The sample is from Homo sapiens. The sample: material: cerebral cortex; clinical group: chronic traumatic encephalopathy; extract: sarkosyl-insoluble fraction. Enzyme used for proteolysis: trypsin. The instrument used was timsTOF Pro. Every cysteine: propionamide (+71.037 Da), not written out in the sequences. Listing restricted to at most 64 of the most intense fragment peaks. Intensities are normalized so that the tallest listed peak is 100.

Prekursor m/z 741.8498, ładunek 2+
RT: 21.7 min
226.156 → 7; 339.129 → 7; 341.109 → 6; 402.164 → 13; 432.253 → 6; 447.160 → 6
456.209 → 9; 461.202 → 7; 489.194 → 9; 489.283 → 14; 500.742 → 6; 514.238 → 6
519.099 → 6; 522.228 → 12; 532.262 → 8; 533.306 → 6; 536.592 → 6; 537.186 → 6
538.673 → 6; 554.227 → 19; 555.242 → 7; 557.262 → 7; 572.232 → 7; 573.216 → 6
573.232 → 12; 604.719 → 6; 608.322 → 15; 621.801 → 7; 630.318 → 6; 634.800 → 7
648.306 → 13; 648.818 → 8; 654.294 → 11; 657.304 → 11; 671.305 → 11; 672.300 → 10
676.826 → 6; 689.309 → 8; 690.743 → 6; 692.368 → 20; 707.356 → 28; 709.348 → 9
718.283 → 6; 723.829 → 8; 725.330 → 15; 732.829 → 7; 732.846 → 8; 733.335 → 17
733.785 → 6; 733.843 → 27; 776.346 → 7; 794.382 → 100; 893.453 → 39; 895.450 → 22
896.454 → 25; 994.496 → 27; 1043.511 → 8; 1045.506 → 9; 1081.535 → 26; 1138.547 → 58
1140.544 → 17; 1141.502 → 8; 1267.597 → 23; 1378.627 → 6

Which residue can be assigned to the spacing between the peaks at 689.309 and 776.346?
The separation is 87.037, consistent with serine (S) at residue mass 87.032.

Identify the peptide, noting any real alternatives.
NTEGSTVSCTGSIR
Conf.: 99%

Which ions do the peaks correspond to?
b4 402.164, y4 432.253, a5 461.202, b5 489.194, y10-H2O++ 532.262, y5 533.306, b6-H2O 572.232, b6-NH3 573.216, b7-H2O 671.305, b7 689.309, y6 707.356, parent-H2O++ 732.846, parent-NH3++ 733.335, parent-NH3++ M+1 733.843, b8 776.346, y7 794.382, y8 893.453, y9 994.496, y10 1081.535, y11 1138.547, y12 1267.597

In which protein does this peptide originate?
Phospholipid phosphatase-related protein type 4 (PLPPR4, Q7Z2D5), residues 595 to 608.